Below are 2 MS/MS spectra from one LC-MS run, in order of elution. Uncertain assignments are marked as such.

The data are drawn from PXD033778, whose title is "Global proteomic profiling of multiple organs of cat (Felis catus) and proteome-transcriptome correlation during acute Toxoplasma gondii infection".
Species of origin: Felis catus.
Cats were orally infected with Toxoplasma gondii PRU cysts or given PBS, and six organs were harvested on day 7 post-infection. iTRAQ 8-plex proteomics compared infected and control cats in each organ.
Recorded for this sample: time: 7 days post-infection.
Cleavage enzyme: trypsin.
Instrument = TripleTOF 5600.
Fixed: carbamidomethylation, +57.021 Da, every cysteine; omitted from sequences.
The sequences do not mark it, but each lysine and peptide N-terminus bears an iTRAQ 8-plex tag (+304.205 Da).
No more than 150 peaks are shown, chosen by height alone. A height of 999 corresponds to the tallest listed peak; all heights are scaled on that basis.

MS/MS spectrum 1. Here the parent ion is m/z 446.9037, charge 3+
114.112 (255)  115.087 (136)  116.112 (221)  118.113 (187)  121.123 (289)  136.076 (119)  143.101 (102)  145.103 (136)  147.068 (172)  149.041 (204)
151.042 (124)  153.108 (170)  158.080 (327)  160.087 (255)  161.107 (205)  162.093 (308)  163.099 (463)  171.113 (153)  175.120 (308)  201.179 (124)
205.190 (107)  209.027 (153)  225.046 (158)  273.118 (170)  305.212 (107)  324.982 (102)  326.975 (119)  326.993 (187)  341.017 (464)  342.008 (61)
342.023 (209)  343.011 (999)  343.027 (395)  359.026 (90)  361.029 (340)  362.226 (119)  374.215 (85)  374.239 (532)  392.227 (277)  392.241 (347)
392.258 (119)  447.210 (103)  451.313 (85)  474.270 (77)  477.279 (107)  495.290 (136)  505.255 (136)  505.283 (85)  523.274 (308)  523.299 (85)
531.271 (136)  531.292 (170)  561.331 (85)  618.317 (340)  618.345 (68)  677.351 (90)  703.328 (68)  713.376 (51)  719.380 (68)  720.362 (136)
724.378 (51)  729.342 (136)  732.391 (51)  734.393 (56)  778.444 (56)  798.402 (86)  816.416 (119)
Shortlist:
1. SMPTSGALDR (confidence 95%)
Theoretical neutral mass: 1337.6916 Da | Order taken from the database: A7-D9
Peaks accounted for: 175.120 = y1 | 474.270 = y4 | 531.292 = y5 | 618.317 = y6 | 719.380 = y7 | 816.416 = y8 | 392.241 = b1 | 273.118 = y2-NH3 | 798.402 = y8-H2O | 505.283 = b2-H2O | 495.290 = a2 | 305.212 = tag ion | 114.112 = reporter ion | 116.112 = reporter ion | 118.113 = reporter ion

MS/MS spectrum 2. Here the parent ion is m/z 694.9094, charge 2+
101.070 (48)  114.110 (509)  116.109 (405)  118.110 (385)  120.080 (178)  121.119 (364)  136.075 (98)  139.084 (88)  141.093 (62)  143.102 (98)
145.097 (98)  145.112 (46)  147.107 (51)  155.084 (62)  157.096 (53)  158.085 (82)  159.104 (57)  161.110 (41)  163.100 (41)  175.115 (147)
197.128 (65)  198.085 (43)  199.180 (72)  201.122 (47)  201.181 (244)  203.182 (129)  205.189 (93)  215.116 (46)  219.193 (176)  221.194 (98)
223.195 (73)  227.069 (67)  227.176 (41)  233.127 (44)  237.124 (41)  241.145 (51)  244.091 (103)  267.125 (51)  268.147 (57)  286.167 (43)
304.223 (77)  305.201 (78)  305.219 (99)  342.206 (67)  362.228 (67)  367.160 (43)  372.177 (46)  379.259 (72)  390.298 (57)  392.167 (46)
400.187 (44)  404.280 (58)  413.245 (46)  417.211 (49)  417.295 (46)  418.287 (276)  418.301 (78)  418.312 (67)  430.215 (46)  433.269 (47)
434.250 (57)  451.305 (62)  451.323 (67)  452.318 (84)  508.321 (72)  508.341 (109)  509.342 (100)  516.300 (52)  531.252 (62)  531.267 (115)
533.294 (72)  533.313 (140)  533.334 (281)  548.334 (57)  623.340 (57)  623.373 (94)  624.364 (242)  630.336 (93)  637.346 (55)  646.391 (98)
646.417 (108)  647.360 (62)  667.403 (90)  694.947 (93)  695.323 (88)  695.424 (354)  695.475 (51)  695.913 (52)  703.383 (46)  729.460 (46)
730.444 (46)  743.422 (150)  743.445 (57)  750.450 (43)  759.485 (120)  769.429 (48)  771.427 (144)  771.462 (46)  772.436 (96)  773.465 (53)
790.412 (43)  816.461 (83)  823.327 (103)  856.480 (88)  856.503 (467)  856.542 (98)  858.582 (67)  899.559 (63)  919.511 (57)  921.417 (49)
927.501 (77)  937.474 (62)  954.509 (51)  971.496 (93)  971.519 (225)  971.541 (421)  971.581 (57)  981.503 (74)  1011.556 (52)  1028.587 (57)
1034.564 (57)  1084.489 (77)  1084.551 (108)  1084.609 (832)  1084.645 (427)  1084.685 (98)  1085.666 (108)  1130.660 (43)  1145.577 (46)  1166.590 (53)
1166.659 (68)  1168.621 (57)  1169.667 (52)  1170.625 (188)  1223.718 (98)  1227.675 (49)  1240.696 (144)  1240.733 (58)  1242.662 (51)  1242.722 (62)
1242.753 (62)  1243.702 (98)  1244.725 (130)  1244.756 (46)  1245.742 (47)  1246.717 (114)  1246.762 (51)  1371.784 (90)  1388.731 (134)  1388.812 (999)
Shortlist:
1. IDILVNNAGR (confidence 70%)
Peaks accounted for: 531.267 = y5 | 630.336 = y6 | 743.422 = y7 | 856.503 = y8 | 971.519 = y9 | 418.301 = b1 | 533.334 = b2 | 646.417 = b3 | 759.485 = b4 | 858.582 = b5 | 215.116 = y2-NH3 | 954.509 = y9-NH3 | 390.298 = a1 | 114.110 = reporter ion | 116.109 = reporter ion | 118.110 = reporter ion | 121.119 = reporter ion